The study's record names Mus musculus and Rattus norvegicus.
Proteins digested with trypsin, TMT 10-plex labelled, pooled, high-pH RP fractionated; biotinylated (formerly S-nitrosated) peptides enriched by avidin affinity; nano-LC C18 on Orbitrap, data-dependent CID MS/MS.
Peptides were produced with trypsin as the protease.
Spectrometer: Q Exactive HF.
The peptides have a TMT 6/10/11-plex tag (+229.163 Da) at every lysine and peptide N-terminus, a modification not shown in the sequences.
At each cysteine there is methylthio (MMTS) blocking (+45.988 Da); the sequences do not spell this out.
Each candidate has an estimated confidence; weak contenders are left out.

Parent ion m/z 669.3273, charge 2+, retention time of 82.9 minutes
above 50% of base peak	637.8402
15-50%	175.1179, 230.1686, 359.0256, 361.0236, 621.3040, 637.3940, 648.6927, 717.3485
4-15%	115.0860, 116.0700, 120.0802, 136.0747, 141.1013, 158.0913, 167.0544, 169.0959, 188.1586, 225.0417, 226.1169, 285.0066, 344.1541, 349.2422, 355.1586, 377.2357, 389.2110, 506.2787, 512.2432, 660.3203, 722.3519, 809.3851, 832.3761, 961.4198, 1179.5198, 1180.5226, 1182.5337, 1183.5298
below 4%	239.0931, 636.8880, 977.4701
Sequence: FEDTSPAGER, 99%
Precursor error: -4.6 ppm; Intensity explained: 46%; Cleavages seen: 7 of 9; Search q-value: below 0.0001; Species: Rattus norvegicus
Fragment annotation:
120.0802	Imm-F
158.0913	y1-NH3
175.1179	y1
226.1169	int. PAG
230.1686	cleaved tag
344.1541	y3-NH3
349.2422	a1
355.1586	int. PAGE
377.2357	b1
506.2787	b2
512.2432	y5-NH3
621.3040	b3
660.3203	prec-H2O++
717.3485	y7
722.3519	b4
809.3851	b5
832.3761	y8
961.4198	y9
977.4701	b7